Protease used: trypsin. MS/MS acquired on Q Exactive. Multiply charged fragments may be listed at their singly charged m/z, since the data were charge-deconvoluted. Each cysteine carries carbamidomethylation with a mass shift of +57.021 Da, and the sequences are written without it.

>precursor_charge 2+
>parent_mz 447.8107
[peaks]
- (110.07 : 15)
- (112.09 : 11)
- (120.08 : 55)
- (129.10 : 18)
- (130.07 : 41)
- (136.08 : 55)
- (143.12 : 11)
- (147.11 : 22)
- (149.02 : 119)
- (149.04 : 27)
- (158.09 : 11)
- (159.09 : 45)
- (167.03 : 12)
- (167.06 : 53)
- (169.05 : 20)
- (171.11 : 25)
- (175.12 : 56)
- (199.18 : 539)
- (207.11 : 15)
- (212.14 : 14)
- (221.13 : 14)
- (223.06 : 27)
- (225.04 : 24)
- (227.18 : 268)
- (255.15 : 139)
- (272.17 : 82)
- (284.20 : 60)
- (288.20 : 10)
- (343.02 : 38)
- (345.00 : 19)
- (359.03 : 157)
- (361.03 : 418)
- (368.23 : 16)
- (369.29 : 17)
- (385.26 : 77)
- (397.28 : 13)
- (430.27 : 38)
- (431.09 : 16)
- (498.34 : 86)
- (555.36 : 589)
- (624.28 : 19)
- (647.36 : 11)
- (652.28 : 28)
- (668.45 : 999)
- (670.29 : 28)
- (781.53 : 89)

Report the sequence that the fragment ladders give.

The precursor ion at m/z 447.8107 carries charge 2+, so its neutral mass is 893.607 Da.

Take water plus a proton (19.018) as the start and read the y series from the C-terminus:
y1 175.12: +156.10 = R
y2 272.17: +97.05 = P
y3 385.26: +113.09 = L/I
y4 498.34: +113.08 = L/I
y5 555.36: +57.02 = G
y6 668.45: +113.09 = L/I
y7 781.53: +113.08 = L/I
Interval from the last y ion to the full peptide (MH+): 113.08 = L/I

With a proton (1.007) as the starting point, the b ladder from the N-terminus reads:
b2 227.18: +226.17 = a mass that would fit L/I + L/I
b4 397.28: +170.10 = a gap (could be A + V, or G + L/I, in either order)

The spectrum matches LLLGLLPR, whose calculated mass is 893.606 Da. The mass differences alone cannot distinguish L from I.

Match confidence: confident
Marked peaks: imm. R-NH3 112.09 | int(LG-CO) 143.12 | y(1)-NH3+ 158.09 | int(LG) 171.11 | y(1)+ 175.12 | a(2)+ 199.18 | b(2)+ 227.18 | y(2)-NH3+ 255.15 | y(2)+ 272.17 | int(LLG) 284.20 | y(3)-NH3+ 368.23 | a(4)+ 369.29 | y(3)+ 385.26 | b(4)+ 397.28 | y(4)+ 498.34 | y(5)+ 555.36 | y(6)+ 668.45 | y(7)+ 781.53